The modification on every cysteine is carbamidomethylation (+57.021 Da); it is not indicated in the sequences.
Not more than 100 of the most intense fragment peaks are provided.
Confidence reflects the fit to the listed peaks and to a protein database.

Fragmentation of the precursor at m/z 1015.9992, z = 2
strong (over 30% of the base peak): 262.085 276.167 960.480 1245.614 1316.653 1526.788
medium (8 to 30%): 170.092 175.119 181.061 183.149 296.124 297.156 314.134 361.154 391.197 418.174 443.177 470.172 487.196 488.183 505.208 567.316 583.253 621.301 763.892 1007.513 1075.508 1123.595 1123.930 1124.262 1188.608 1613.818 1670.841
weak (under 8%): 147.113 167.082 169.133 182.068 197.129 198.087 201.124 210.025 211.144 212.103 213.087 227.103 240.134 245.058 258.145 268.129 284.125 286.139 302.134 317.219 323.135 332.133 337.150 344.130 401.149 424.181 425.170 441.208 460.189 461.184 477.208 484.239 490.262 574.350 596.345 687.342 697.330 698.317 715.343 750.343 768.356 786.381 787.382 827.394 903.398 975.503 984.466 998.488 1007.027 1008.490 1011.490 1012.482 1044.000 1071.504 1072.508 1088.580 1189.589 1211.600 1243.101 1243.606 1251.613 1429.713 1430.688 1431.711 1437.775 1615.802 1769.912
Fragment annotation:
  175.119 y1
  276.167 y2
  391.197 y3
  490.262 y4
  621.301 y5
  750.343 y6
  960.480 y8
  1075.508 y9
  1245.614 y11
  1316.653 y12
  1526.788 y14
  763.892 y14²⁺
  1613.818 y15
  1670.841 y16
  1769.912 y17
  262.085 b2
  361.154 b3
  418.174 b4
  505.208 b5
  715.343 b7
  786.381 b8
  1071.504 b11
  198.087 b2-CH4SO
  245.058 b2-NH3
  297.156 b3-CH4SO
  344.130 b3-NH3
  401.149 b4-NH3
  441.208 b5-CH4SO
  487.196 b5-H2O
  488.183 b5-NH3
  697.330 b7-H2O
  698.317 b7-NH3
  1007.513 b11-CH4SO
  183.149 int. PI-CO
  211.144 int. PI
  213.087 int. DP
  286.139 int. GLD
  567.316 int. PIAGLD
  1072.508 b11+i
Candidate peptides:
1) NM[Oxidation]VGSPIAGLDPLEMVDTR - almost certain
Modified residues: oxidation on M2 | Mass error: +1.3 ppm | Cleavages seen: 14 of 18 | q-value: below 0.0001 | Species: Ectocarpus siliculosus | Neutral mass: 2029.984 Da | Order not shown by the fragments: N1-M2, P6-I7, G9-L10, P12-L13

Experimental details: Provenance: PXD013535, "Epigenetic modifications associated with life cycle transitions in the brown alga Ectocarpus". The sample was taken from Ectocarpus siliculosus. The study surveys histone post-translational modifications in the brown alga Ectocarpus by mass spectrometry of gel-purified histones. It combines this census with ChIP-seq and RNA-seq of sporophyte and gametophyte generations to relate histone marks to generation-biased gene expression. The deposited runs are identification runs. The sample: strain: Ec32; material: histones from isolated nuclei; extract: acid-extracted histones, SDS-PAGE gel band, protease digest. Peptides were generated by digestion with trypsin. Instrument and fragmentation method: Q Exactive HF-X, HCD.